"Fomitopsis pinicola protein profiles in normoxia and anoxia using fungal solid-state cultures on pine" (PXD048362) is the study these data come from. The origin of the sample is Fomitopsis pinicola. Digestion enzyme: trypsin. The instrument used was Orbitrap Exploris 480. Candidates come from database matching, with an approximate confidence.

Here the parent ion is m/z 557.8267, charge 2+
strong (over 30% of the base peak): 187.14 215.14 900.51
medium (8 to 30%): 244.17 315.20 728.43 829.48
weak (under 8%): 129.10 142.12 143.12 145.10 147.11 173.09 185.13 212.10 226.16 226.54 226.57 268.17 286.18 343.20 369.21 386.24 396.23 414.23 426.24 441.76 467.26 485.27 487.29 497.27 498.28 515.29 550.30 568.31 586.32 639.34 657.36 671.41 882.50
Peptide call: TLATGIATAAPK, 98%
Modifications: none; Molecular formula: C49H87N13O16; Protein match: Malate dehydrogenase (FOMPIDRAFT_1024432, S8FKK1); Observed mass: 1113.639 Da; Residues whose order the peaks leave open: T1-L2, I6-A7
Fragment annotation:
- y1-H2O, 129.10
- int(AT-CO), 145.10
- y1, 147.11
- int(AT), 173.09
- int(LA), 185.13
- a2, 187.14
- b2, 215.14
- y2-H2O, 226.16
- y2, 244.17
- b3-H2O, 268.17
- b3, 286.18
- y3, 315.20
- int(LATG), 343.20
- b4-H2O, 369.21
- y4, 386.24
- b5-H2O, 426.24
- y10-H2O(2+), 441.76
- y5, 487.29
- y7, 671.41
- y8, 728.43
- y9, 829.48
- y10-H2O, 882.50
- y10, 900.51